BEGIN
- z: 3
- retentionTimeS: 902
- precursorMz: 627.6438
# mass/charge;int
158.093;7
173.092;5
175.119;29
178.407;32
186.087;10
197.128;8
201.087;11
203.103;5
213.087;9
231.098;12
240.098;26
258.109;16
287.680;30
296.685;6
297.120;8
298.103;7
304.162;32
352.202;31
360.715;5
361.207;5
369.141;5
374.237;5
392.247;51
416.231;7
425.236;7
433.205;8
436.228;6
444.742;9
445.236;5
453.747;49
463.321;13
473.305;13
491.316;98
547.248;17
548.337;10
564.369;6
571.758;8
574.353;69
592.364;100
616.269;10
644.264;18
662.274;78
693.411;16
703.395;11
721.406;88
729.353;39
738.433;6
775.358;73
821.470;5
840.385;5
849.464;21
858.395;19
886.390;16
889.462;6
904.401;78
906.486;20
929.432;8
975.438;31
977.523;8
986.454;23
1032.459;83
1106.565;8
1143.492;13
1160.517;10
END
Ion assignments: y1 +R 175.119 | y2 +E 304.162 | y3 +E 433.205 | y4 +N 547.248 | y5 +S[+27.9949] 662.274 | y6 +L 775.358 | y7 +E 904.401 | y8 +A 975.438 | y9 +G 1032.459 | y10 +Q 1160.517 | b1 +[+304.2071]-S 392.247 | b2 +V 491.316 | b3 +T 592.364 | b4 +E 721.406 | b5 +Q 849.464 | b6 +G 906.486 | b7 +A 977.523 | b8 +E 1106.565 | y1-NH3 158.093 | y5-H2O 644.264 | y7-H2O 886.390 | y10-NH3 1143.492 | y10-H2O²⁺ 571.758 | b2-H2O 473.305 | b3-H2O 574.353 | b4-H2O 703.395 | b6-NH3 889.462 | a2 463.321 | a3 564.369 | a4 693.411 | a5 821.470 | int(AE-CO) 173.092 | int(QG) 186.087 | int(AE) 201.087 | int(TE-CO) 203.103 | int(TE-H2O) 213.087 | int(TE) 231.098 | int(EQ-H2O) 240.098 | int(EQ) 258.109
Ranked matches:
1) [+304.2071]-SVTEQGAELS[+27.9949]NEER - probable, 90%
Modified residues: a TMTpro tag on the N-terminus and formylation on S10; Formula: C70[13C]7H126N20[15N]2O32; Monoisotopic mass: 1879.9084 Da; Precursor mass error: +0.6 ppm; Matched intensity: 76%; Cleavages seen: 13 of 13; Source protein: 14-3-3 protein zeta/delta (YWHAZ, P63104); Position in protein: 28-41; Taxon: Homo sapiens

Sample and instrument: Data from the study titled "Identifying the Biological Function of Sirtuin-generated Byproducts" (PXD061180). The material is from Homo sapiens. Recorded for this sample: strain: HCT116; material: cell lysate; extract: soluble fraction after 48-58 °C heat gradient; multiplexed treatments: water control, O-acetyl-ADP-ribose, ADP-ribose, nicotinamide, NAD, AMP (1 mM each). For digestion, trypsin was used. Which instrument and fragmentation? Orbitrap Fusion Lumos and HCD.